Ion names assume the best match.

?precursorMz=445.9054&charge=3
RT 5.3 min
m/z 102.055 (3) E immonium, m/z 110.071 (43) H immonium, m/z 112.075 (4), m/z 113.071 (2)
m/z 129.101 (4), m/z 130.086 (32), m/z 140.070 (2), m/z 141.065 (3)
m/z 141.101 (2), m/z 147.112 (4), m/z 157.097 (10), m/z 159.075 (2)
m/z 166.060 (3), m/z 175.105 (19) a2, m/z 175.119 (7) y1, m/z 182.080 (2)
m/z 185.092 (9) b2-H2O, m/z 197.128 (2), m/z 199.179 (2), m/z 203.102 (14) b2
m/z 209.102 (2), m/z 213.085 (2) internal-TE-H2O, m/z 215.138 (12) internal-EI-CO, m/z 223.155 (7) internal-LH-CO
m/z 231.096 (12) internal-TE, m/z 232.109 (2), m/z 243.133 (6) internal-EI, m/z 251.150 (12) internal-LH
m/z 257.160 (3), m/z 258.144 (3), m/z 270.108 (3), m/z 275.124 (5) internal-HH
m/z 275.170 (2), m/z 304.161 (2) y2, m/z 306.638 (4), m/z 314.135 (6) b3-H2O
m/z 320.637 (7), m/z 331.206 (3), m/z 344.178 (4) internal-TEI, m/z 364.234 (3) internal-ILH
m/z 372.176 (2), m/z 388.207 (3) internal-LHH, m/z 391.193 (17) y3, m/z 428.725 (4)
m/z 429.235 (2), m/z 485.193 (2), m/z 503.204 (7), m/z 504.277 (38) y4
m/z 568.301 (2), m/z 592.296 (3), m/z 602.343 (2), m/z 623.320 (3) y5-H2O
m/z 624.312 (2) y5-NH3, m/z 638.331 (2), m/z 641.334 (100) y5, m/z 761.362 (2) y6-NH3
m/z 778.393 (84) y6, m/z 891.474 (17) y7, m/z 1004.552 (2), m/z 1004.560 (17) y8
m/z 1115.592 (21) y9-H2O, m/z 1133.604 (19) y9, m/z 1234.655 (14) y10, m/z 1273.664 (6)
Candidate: TTEILHHLSER
Estimated probability: 99%
Molecular formula: C57H94N18O19; Calculated monoisotopic mass: 1334.6943 Da; Share of listed intensity explained: 78%; Bond coverage: 10 of 10

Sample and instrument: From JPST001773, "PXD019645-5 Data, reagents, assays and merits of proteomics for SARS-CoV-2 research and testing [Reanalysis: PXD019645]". Proteins were proteolysed with trypsin. Mass spectrometer: Orbitrap Fusion Lumos.